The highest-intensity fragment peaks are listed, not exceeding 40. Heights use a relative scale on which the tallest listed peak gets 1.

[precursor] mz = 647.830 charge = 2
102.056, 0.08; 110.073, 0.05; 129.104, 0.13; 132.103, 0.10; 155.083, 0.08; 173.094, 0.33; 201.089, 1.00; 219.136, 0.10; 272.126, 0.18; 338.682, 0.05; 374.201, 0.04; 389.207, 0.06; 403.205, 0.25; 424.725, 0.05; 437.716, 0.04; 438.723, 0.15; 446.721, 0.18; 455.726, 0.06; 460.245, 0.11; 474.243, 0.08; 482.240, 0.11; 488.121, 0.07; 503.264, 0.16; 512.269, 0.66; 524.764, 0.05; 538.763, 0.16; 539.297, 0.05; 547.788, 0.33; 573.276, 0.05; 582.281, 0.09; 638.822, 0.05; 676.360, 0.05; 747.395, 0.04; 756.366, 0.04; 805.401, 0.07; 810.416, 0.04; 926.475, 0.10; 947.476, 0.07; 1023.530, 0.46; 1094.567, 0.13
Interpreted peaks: 102.056 (imm. E), 110.073 (imm. H), 132.103 (y1), 155.083 (int. PG), 173.094 (a2), 201.089 (b2), 219.136 (y2), 272.126 (b3), 474.243 (b9++), 503.264 (y9-H2O++), 512.269 (y9++), 538.763 (b10++), 539.297 (int. PGIRD), 547.788 (y10++), 573.276 (b11-H2O++), 582.281 (b11++), 638.822 (p-H2O++), 676.360 (int. PGIRDH), 756.366 (y6), 810.416 (b8), 926.475 (y8), 947.476 (b9), 1023.530 (y9), 1094.567 (y10)
Candidate: AEAPGIRDHESL
Assignment confidence: very strong
Chemical formula: C54H87N17O20 | Matched intensity: 75% | Backbone bonds with an ion: 8 of 11 | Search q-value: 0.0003 | Source protein: Hepatoma-derived growth factor (HDGF, P51858) | Location: 229-240 | Protein's organism: Homo sapiens | Order not fixed by the main ion series: A1-E2, G5-I6, R7-D8

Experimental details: Organism(s): Homo sapiens. Conditions of this sample: strain: HAP1; material: cultured cells; extract: HLA class I immunopeptides (W6/32 immunoprecipitation). No enzymatic digestion preceded the measurement of these peptides. These are HCD spectra acquired on Q Exactive HF.